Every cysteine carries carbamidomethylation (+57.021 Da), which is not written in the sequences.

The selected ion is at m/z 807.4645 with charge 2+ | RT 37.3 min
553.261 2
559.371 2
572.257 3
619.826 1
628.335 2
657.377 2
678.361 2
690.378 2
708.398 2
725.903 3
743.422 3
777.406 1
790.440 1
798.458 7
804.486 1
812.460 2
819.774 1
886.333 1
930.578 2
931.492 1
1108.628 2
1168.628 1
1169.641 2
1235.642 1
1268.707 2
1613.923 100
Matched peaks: 559.371 (y5); 930.578 (y8); 743.422 (y13^2+); 812.460 (b7); 1168.628 (b10); 1268.707 (y11-17); 725.903 (b13-17^2+); 798.458 (prec-18^2+); 1613.923 (prec)
Proposed sequence: KAEQNLKNELVSLK
Assignment confidence: very likely, 90%
Modifications: none | Molecular formula: C70H124N20O23 | Error: -0.2 ppm | Share of listed intensity explained: 81% | Bond coverage: 5 of 13 | Protein: Outer membrane protein, cobalt-zinc-cadmium efflux system (SAMN05444388_11472, A0A1M5UNJ6) | Residues: 197-210 | Taxon: Flavobacterium johnsoniae | Precursor neutral mass: 1612.914 Da

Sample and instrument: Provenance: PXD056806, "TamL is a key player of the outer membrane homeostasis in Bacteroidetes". The sample was prepared from Flavobacterium johnsoniae. Experimental condition: medium: CYE medium. Enzyme used for proteolysis: trypsin. Run on timsTOF Pro.